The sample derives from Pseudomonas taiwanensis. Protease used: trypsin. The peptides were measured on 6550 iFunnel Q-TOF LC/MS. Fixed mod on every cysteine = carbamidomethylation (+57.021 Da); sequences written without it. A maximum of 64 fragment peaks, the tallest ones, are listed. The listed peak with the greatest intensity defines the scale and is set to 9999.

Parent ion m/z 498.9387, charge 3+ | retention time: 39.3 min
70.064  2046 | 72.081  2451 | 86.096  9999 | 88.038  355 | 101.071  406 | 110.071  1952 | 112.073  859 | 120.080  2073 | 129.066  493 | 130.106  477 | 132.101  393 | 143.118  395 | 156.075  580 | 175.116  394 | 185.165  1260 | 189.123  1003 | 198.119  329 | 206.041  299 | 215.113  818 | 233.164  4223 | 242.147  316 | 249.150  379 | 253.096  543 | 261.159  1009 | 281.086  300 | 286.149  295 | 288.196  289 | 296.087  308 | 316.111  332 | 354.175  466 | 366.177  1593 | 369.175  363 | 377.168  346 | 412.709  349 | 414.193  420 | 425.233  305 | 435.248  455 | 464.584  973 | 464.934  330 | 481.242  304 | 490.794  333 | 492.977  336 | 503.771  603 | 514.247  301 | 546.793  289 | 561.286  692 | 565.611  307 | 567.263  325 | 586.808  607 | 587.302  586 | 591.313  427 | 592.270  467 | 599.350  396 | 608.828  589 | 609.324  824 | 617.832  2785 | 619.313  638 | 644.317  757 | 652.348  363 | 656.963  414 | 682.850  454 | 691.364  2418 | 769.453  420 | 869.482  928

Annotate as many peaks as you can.
175.116 -> y1 +R; 869.482 -> y7; 435.248 -> y7^2; 503.771 -> y8^2 +H; 561.286 -> y9^2 +D; 617.832 -> y10^2 +L; 691.364 -> y11^2 +F; 261.159 -> b2 +LF; 546.793 -> b9^2; 608.828 -> y10-H2O^2; 609.324 -> y10-NH3^2; 682.850 -> y11-NH3^2; 481.242 -> b8-H2O^2; 652.348 -> b11-NH3^2; 233.164 -> a2; 242.147 -> int. QI; 354.175 -> int. PQQ; 366.177 -> int. LDH; 70.064 -> Imm-P; 86.096 -> Imm-L/I; 88.038 -> Imm-D; 101.071 -> Imm-Q; 110.071 -> Imm-H; 120.080 -> Imm-F

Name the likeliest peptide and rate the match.
LFLDHPQQILDR (very strong)

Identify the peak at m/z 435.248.
For m/z 435.248, the assignment is y7^2: the last 7 residues (PQQILDR), charge 2+.